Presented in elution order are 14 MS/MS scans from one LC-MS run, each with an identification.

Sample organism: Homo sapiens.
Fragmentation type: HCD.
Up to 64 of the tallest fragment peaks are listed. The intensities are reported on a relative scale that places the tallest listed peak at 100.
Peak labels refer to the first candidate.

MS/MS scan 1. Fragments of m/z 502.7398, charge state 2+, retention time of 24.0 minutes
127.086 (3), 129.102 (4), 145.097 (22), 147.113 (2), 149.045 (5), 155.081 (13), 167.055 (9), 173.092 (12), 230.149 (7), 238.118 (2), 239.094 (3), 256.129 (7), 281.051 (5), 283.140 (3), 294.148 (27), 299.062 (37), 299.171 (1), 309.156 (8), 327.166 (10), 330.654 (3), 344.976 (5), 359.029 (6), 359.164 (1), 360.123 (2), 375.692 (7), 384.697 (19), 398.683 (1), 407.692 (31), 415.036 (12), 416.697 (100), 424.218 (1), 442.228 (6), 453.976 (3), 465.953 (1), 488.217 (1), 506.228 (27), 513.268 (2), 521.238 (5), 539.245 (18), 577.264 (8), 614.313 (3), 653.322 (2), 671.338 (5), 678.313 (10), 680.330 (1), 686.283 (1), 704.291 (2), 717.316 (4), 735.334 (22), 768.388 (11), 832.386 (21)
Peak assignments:
y1-H2O 129.10
a2 145.10
y1 147.11
b2-H2O 155.08
b2 173.09
y2-CH4SO 230.15
int PGT-H2O 238.12
int PGT 256.13
y2 294.15
a4 299.17
b4-H2O 309.16
b4 327.17
y6-H2O^2 330.65
y7-H2O^2 359.16
int PDM(ox) 360.12
y8-CH4SO^2 384.70
y8-H2O^2 407.69
y8^2 416.70
int PGTAP 424.22
y4-CH4SO 442.23
y4-H2O 488.22
y4 506.23
y5-CH4SO 513.27
int PGTAPD 539.25
y5 577.26
y6-CH4SO 614.31
y7-CH4SO 671.34
y6 678.31
y7-H2O 717.32
y7 735.33
y8-CH4SO 768.39
y8 832.39
Likeliest peptide: TAPGTAPDM(ox)K, probability 99%
Organism: Homo sapiens

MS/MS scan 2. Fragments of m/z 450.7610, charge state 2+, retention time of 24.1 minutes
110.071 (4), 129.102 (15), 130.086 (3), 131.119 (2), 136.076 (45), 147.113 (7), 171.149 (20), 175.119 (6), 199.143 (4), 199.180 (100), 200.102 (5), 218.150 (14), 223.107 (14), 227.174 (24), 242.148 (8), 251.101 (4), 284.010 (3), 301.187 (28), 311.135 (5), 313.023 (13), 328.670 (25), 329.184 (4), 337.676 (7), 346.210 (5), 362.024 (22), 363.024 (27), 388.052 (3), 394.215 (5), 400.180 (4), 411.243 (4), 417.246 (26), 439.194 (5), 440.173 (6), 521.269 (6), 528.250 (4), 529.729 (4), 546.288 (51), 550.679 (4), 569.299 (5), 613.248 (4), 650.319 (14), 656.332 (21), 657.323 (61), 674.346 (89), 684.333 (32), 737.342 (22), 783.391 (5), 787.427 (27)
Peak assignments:
y1-H2O 129.10
y1-NH3 130.09
y1 147.11
a2 199.18
int AQ 200.10
y2 218.15
b2 227.17
int LQ 242.15
y6-H2O^2 328.67
y3-NH3 329.18
y6^2 337.68
y3 346.21
y7^2 394.22
int EAQA 400.18
y4 417.25
y5 546.29
y6-H2O 656.33
y6-NH3 657.32
y6 674.35
y7 787.43
Likeliest peptide: LLQEAQAK, probability 99%
Organism: Homo sapiens

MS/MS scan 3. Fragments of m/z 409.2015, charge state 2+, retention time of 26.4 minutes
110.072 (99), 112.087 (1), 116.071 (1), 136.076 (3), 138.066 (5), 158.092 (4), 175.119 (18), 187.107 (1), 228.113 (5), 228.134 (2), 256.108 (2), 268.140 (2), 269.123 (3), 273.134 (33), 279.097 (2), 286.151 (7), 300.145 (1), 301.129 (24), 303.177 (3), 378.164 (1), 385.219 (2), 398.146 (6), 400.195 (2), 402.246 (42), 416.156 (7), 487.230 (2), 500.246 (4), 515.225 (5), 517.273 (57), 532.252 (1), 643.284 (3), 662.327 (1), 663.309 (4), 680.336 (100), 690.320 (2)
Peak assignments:
H immonium 110.07
R-NH3 immonium 112.09
Y immonium 136.08
y1-NH3 158.09
y1 175.12
int VQ 228.13
a2 273.13
int YD 279.10
y2-NH3 286.15
b2 301.13
y2 303.18
int YDV 378.16
y3-NH3 385.22
b3-H2O 398.15
precursor-H2O^2 400.20
y3 402.25
b3 416.16
a4 487.23
y4-NH3 500.25
b4 515.23
y4 517.27
b5 643.28
y5-H2O 662.33
y5-NH3 663.31
y5 680.34
Likeliest peptide: HYDVQR, probability 99%
Organism: Homo sapiens

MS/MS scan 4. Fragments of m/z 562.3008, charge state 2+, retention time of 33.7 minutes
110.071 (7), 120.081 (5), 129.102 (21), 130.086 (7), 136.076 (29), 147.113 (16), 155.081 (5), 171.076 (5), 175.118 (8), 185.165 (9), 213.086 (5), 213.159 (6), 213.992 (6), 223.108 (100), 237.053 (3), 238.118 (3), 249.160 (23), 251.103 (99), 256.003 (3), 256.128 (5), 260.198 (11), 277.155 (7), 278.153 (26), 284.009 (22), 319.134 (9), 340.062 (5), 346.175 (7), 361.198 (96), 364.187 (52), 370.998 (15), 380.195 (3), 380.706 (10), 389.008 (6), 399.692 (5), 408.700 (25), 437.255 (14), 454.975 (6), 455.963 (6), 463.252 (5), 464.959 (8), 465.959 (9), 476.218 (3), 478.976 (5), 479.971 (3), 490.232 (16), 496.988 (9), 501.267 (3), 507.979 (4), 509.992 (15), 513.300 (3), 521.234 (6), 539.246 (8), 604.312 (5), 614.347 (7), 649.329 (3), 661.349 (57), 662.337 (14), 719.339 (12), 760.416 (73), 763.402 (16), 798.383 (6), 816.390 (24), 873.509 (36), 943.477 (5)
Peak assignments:
Y immonium 136.08
y1 175.12
int IV-CO 185.17
int IV 213.16
a2 223.11
int YI-CO 249.16
b2 251.10
int YI 277.16
b3-H2O 346.18
y2 361.20
b3 364.19
y6^2 380.71
y7^2 437.26
b4 463.25
y3 476.22
y4 604.31
y5 661.35
y6 760.42
b7 763.40
y7 873.51
Likeliest peptide: SYIVGKDWR, probability 99%
Organism: Homo sapiens

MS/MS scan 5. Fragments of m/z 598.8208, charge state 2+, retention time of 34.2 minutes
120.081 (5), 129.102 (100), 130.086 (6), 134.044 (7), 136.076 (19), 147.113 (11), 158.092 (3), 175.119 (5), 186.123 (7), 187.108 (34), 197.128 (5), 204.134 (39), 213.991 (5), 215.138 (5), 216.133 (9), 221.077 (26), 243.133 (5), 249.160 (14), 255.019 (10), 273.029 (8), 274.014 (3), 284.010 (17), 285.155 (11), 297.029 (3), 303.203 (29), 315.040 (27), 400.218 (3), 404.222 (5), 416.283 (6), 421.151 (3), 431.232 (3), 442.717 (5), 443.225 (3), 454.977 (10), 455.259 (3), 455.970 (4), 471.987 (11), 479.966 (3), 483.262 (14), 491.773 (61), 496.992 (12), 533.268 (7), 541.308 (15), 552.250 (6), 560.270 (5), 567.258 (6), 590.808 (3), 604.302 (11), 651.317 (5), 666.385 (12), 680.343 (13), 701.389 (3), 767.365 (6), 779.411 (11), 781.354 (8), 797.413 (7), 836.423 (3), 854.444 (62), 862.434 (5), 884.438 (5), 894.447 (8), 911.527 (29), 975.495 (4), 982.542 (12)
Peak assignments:
y1-H2O 129.10
y1-NH3 130.09
Y immonium 136.08
y1 147.11
y2-H2O 186.12
a2 187.11
y2 204.13
y3 303.20
b4 400.22
y4 416.28
y9-NH3^2 483.26
y9^2 491.77
y6 666.39
y7-H2O 779.41
b7 781.35
y8 854.44
b8 894.45
b9-H2O 975.50
y9 982.54
Likeliest peptide: VDKGMSYIVGK, probability 99%
Organism: Homo sapiens

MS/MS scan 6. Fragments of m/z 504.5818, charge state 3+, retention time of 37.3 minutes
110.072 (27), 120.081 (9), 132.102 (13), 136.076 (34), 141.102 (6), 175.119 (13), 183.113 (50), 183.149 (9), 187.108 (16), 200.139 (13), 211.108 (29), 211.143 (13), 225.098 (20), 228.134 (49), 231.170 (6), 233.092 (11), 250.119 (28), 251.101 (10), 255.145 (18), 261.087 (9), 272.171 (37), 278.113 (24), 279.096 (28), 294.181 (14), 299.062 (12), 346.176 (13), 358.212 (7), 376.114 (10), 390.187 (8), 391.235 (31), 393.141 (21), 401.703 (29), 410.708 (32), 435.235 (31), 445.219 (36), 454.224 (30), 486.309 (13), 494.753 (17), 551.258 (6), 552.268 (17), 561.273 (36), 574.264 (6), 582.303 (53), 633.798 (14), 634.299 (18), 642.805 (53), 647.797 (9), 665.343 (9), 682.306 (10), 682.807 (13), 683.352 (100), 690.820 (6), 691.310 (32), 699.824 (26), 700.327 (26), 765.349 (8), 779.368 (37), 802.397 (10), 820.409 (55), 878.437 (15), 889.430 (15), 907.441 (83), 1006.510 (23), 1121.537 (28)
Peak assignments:
H immonium 110.07
F immonium 120.08
Y immonium 136.08
y1 175.12
int VS 187.11
a2 200.14
b2-NH3 211.11
int SH 225.10
b2 228.13
int NY-CO 250.12
int YD-CO 251.10
y2-NH3 255.15
y2 272.17
int NY 278.11
int YD 279.10
int NYD 393.14
y6-H2O^2 401.70
y6^2 410.71
y3 435.24
y7-H2O^2 445.22
y7^2 454.22
y8-H2O^2 494.75
y9-H2O^2 552.27
y9^2 561.27
y4 582.30
y10-H2O^2 633.80
y10-H2O^2 iso1 634.30
y10^2 642.81
y5-H2O 665.34
y5 683.35
y11-H2O^2 690.82
y11-NH3^2 691.31
y11^2 699.82
y11^2 iso1 700.33
y6-H2O 802.40
y6 820.41
y7-H2O 889.43
y7 907.44
y8 1006.51
y9 1121.54
Likeliest peptide: LNYDVSHTFYPR, probability 99%
Organism: Homo sapiens

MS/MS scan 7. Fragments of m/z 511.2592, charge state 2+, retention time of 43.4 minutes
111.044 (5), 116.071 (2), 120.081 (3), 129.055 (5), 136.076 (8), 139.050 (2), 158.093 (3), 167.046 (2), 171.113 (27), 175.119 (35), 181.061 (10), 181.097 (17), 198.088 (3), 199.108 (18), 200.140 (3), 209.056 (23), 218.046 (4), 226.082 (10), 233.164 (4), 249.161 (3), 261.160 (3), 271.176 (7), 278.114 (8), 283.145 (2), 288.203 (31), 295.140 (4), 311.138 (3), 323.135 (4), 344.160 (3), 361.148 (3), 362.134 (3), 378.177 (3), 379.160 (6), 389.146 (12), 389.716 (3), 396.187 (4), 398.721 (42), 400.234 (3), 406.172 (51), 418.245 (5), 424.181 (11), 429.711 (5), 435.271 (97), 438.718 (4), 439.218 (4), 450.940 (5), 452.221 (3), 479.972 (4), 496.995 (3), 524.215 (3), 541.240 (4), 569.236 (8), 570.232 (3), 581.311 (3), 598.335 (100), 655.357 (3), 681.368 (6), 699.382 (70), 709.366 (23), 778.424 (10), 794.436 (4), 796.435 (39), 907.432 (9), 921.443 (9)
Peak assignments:
F immonium 120.08
Y immonium 136.08
y1-NH3 158.09
int PT-CO 171.11
y1 175.12
int PT-H2O 181.10
a2 198.09
int PT 199.11
b2-NH3 209.06
b2 226.08
int FL-CO 233.16
int FL 261.16
y2-NH3 271.18
int YF-CO 283.15
y2 288.20
a3 295.14
int YF 311.14
b3 323.14
y6-H2O^2 389.72
a4 396.19
y6^2 398.72
b4-H2O 406.17
y3-NH3 418.25
b4 424.18
y3 435.27
b5-H2O 569.24
y4-NH3 581.31
y4 598.34
y5-H2O 681.37
y5 699.38
y6-H2O 778.42
y6 796.44
Likeliest peptide: (pyro)-QNPTYFLR, probability 99%
Organism: Homo sapiens

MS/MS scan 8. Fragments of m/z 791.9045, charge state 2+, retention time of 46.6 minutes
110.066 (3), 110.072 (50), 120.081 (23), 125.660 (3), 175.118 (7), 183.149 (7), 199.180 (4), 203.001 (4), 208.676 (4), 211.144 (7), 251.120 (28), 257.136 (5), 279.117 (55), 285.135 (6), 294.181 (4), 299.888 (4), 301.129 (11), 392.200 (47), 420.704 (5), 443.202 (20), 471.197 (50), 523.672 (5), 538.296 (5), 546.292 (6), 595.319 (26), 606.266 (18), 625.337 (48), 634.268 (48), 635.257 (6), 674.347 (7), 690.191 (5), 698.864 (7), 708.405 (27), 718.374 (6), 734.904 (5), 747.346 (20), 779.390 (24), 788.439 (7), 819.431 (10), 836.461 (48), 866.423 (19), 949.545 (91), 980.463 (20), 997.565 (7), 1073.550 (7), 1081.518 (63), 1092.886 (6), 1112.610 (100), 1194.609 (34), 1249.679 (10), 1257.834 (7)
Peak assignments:
H immonium 110.07
F immonium 120.08
y1 175.12
int FH 285.14
int HY 301.13
a4 443.20
b4 471.20
y4 538.30
y5 595.32
a5 606.27
y10^2 625.34
b5 634.27
y11^2 698.86
y6 708.41
b6 747.35
y7-NH3 819.43
y7 836.46
y8 949.55
y9 1112.61
y10 1249.68
Likeliest peptide: DAFHYIQLGTVYR, probability 99%
Organism: Homo sapiens

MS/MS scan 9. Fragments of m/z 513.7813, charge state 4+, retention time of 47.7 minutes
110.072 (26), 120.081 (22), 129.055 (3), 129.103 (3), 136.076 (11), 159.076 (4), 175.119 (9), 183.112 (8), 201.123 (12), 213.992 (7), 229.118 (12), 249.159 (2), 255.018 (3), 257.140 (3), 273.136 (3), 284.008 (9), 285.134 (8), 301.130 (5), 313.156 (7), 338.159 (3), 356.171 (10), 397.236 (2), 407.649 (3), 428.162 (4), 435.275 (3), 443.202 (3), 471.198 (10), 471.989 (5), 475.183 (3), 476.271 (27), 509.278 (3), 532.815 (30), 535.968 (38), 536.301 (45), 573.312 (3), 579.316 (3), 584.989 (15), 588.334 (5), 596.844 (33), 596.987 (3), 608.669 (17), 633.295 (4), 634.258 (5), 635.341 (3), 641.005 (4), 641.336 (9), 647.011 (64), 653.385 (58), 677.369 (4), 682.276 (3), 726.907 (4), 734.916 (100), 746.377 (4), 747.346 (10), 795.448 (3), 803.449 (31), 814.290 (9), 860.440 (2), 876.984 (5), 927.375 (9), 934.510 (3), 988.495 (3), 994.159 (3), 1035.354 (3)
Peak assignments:
H immonium 110.07
F immonium 120.08
Y immonium 136.08
int GT 159.08
a2 201.12
b2 229.12
int HY-CO 273.14
int HY 301.13
y7^2 397.24
y9^2 476.27
precursor-H2O^4 509.28
y10^2 532.82
y14^3 535.97
y14^3 iso1 536.30
y15^3 584.99
y11-NH3^2 588.33
y11^2 596.84
y16^3 608.67
y17^3 647.01
y12^2 653.39
y6-NH3 677.37
y13^2 734.92
b6 747.35
y14^2 803.45
b7 860.44
y15^2 876.98
y9-NH3 934.51
b8 988.50
Likeliest peptide: IDAFHYIQLGTVYRGLSV, probability 99%
Organism: Homo sapiens

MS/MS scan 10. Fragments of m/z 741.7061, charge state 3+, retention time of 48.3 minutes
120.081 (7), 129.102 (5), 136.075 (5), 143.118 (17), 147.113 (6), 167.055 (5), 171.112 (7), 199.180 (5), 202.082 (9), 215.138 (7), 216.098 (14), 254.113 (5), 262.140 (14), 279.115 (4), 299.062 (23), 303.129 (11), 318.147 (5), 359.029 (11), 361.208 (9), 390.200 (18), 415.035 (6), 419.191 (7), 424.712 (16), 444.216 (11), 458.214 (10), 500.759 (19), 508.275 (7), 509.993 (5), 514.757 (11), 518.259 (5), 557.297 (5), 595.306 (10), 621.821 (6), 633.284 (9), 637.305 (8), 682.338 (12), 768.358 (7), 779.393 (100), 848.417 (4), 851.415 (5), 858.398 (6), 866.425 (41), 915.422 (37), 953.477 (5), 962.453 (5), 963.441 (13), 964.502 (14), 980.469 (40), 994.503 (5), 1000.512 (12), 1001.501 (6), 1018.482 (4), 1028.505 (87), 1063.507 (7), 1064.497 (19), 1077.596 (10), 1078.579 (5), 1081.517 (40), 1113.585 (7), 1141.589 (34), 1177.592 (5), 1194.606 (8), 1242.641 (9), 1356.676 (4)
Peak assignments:
F immonium 120.08
y1-H2O 129.10
y1 147.11
int NS 202.08
int IT 215.14
int TN 216.10
y2 262.14
int MF 279.12
int TNS 303.13
y3 361.21
y7^2 390.20
int PSSF 419.19
y8-H2O^2 424.71
y4 508.28
int PSSFV 518.26
y5 595.31
int PSSFVD 633.28
y6 682.34
y7 779.39
y8-H2O 848.42
y8 866.43
y9-H2O 962.45
y9-NH3 963.44
y9 980.47
y10-H2O 1063.51
y10-NH3 1064.50
y10 1081.52
y11 1194.61
Likeliest peptide: ADHGKKMFLITNSPSSFVDK as its M+1 isotope, probability 90%
Organism: Homo sapiens

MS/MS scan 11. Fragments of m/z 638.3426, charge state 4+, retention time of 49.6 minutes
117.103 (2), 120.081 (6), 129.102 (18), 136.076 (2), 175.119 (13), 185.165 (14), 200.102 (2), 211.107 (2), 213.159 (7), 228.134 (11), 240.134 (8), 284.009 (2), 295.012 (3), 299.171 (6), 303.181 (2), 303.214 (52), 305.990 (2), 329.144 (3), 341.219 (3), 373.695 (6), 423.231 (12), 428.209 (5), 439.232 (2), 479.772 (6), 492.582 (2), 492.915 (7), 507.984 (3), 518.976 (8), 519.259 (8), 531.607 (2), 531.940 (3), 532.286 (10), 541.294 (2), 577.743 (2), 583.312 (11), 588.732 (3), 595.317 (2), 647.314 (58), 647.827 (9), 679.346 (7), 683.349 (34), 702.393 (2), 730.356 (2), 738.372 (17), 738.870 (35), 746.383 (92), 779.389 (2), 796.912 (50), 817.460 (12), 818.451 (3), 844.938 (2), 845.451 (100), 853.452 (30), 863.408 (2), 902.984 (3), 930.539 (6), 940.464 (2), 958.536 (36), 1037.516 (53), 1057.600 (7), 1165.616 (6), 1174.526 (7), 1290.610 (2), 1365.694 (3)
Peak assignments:
F immonium 120.08
y1 175.12
int VI-CO 185.17
int QA 200.10
int VI 213.16
int VQ 228.13
int VQA 299.17
y2 303.21
int QAE 329.14
int IVQ 341.22
b6^2 373.70
b7^2 423.23
b8^2 479.77
y8^2 519.26
y13^3 531.61
y13^3 iso1 531.94
b4 532.29
y9^2 583.31
b5 647.31
y10^2 647.83
y5 679.35
y11^2 683.35
y12-H2O^2 738.37
y12-NH3^2 738.87
b6 746.38
y13^2 796.91
a7 817.46
y14-NH3^2 844.94
b7 845.45
y14^2 853.45
y15^2 902.98
a8 930.54
y7 940.46
b8 958.54
y8 1037.52
b9 1057.60
y9 1165.62
y11 1365.69
Likeliest peptide: RDLFDVVIVQAEKPNFFNDKR, probability 99%
Organism: Homo sapiens

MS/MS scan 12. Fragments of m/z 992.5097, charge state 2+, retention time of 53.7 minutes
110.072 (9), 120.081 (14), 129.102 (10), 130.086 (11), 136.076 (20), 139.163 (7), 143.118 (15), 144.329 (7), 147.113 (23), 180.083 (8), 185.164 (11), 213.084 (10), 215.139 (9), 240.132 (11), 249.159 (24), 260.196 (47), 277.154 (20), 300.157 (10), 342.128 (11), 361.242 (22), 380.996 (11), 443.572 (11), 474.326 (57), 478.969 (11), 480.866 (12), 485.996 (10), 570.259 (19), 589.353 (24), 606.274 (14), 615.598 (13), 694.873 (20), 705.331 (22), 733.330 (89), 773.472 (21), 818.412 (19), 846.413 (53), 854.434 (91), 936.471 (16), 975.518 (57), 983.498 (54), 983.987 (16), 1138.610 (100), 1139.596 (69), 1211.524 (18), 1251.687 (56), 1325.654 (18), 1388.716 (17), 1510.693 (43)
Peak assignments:
H immonium 110.07
F immonium 120.08
y1-H2O 129.10
y1-NH3 130.09
Y immonium 136.08
y1 147.11
int LT 215.14
a2 249.16
y2 260.20
b2 277.15
int DLA 300.16
y3 361.24
y4 474.33
y5 589.35
b10^2 606.27
y12^2 694.87
a6 705.33
b6 733.33
y7 773.47
b7 846.41
y15^2 854.43
y9 975.52
precursor-H2O^2 983.50
precursor-NH3^2 983.99
y10 1138.61
b10 1211.52
y11 1251.69
y12 1388.72
b13 1510.69
Likeliest peptide: LYFGDHIYSDLADLTLK, probability 99%
Organism: Homo sapiens

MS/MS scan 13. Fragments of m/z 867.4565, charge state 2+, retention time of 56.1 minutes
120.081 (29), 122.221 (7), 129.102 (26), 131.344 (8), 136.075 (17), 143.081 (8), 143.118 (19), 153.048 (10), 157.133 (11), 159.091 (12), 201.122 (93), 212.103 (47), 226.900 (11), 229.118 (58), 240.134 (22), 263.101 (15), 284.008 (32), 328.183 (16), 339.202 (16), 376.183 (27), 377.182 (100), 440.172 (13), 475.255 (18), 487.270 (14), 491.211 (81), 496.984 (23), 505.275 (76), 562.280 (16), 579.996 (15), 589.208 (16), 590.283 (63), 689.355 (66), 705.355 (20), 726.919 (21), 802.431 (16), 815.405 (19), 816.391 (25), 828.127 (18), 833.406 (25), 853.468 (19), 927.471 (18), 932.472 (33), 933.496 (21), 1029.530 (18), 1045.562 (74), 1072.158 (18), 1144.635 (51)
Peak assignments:
F immonium 120.08
a2 201.12
int PN 212.10
b2 229.12
y2-NH3 263.10
b3 376.18
y3 377.18
int LFDV 475.26
b4 491.21
y4 505.28
b5 590.28
b6 689.36
y6 705.36
b7 802.43
y7-H2O 815.41
y7-NH3 816.39
y7 833.41
y8 932.47
y9 1045.56
y10 1144.64
Likeliest peptide: DLFDVVIVQAEKPNF, probability 99%
Organism: Homo sapiens

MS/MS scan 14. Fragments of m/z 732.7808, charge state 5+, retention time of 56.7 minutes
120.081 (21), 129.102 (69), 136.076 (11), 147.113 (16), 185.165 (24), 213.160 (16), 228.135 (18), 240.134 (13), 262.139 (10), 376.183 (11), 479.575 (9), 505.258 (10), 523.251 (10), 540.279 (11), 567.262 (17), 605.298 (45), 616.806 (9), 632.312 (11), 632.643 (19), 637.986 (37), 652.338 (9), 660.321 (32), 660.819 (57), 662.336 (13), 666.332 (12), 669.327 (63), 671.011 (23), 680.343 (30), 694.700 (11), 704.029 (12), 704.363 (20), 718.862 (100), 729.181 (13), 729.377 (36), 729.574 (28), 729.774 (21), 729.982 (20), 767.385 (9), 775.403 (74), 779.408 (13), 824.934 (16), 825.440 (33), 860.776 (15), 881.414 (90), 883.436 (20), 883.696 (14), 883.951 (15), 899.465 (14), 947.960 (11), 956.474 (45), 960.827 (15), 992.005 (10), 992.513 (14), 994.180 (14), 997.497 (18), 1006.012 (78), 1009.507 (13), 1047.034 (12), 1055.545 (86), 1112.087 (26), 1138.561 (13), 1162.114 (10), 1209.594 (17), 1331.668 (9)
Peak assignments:
F immonium 120.08
y1-H2O 129.10
Y immonium 136.08
y1 147.11
int IV-CO 185.17
int IV 213.16
int VQ 228.14
y2 262.14
y3 376.18
y12^3 479.58
y8^2 505.26
y4 523.25
b10^2 540.28
b5 567.26
y10^2 605.30
b16^3 637.99
y11-H2O^2 660.32
y11-NH3^2 660.82
b6-H2O 662.34
y11^2 669.33
b17^3 671.01
b6 680.34
b18^3 704.03
b18^3 iso1 704.36
y12^2 718.86
precursor-NH3^5 729.18
precursor-NH3^5 iso1 729.38
precursor-NH3^5 iso2 729.57
precursor-NH3^5 iso3 729.77
y13^2 775.40
b7 779.41
y14^2 824.93
y14^2 iso1 825.44
y21^3 860.78
y7 881.41
b16-NH3^2 947.96
b16^2 956.47
y24^3 960.83
b17-NH3^2 997.50
b17^2 1006.01
y8 1009.51
b18-NH3^2 1047.03
b18^2 1055.55
b19^2 1112.09
y9 1138.56
y10 1209.59
Likeliest peptide: KGMSYIVGKDWRDLFDVVIVQAEKPNFFNDK as its M+1 isotope, probability 90%
Organism: Homo sapiens